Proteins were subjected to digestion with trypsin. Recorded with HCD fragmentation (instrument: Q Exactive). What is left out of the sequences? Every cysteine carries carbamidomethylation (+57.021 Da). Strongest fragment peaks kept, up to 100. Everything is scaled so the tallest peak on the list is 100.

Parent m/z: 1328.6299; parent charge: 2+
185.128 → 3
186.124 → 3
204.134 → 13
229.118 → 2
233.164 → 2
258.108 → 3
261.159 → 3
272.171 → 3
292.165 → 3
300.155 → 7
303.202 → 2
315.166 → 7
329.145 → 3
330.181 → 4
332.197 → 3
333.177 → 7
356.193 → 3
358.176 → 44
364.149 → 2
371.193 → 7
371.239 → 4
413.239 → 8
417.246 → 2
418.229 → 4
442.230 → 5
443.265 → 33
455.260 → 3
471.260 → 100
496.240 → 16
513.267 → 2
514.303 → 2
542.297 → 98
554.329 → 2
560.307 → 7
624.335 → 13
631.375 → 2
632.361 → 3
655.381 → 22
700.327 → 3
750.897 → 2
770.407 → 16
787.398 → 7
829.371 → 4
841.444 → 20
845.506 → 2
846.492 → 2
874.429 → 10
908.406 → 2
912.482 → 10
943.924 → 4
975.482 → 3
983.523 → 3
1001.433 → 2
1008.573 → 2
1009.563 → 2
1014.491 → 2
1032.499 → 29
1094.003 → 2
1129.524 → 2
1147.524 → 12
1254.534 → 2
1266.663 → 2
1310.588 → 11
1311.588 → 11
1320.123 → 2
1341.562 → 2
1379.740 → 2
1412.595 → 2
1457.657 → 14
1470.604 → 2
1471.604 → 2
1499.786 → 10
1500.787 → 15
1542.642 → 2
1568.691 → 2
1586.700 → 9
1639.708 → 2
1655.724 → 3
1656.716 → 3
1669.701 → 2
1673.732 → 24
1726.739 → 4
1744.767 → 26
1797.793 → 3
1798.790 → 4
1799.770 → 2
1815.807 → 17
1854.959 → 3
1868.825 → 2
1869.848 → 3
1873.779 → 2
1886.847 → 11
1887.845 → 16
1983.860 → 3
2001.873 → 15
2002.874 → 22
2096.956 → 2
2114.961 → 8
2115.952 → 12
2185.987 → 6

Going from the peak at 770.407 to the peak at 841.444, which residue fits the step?
The residue matching the gap of 71.037 is alanine (A), residue mass 71.037.

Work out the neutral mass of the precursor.
A neutral mass of 2655.245 Da follows from (m/z − 1.00728) × 2.

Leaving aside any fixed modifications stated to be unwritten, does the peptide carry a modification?
Yes; cyclisation to pyroglutamate on the N-terminus.

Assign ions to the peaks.
LA internal (185.128) | y2-H2O (186.124) | y2 (204.134) | LD internal (229.118) | FL-CO internal (233.164) | DAA internal (258.108) | FL internal (261.159) | YK internal (292.165) | ALD internal (300.155) | y3-H2O (315.166) | DAAA internal (329.145) | a3 (330.181) | FLA internal (332.197) | y3 (333.177) | b3 (358.176) | SEF internal (364.149) | ALDA internal (371.193) | LALD internal (413.239) | a4 (443.265) | b4 (471.260) | y4 (496.240) | a5 (514.303) | b5 (542.297) | y5 (624.335) | b6 (655.381) | b7 (770.407) | y6 (787.398) | b8 (841.444) | y7 (874.429) | y16^2+ (908.406) | b9 (912.482) | y17^2+ (943.924) | y8 (975.482) | b10 (983.523) | y18^2+ (1001.433) | y9-H2O (1014.491) | y9 (1032.499) | y10-H2O (1129.524) | y10 (1147.524) | y11 (1310.588) | y11 iso1 (1311.588) | precursor-NH3^2+ (1320.123) | y12 (1457.657) | y13-H2O (1568.691) | y13 (1586.700) | y14-H2O (1655.724) | y14-NH3 (1656.716) | y14 (1673.732) | y15 (1744.767) | y16-H2O (1797.793) | y16-NH3 (1798.790) | y16 (1815.807) | y17-H2O (1868.825) | b18 (1869.848) | y17 (1886.847) | y17 iso1 (1887.845) | y18-H2O (1983.860) | y18 (2001.873) | y18 iso1 (2002.874) | y19-H2O (2096.956) | y19 (2114.961) | y19 iso1 (2115.952) | y20 (2185.987)

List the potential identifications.
1) [Gln->pyro-Glu]-QVFLALDAAASEFYDGTSYKYEGK | near certain

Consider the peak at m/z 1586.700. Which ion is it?
The ion y13 accounts for m/z 1586.700: the last 13 residues (EFYDGTSYKYEGK), charge 1+.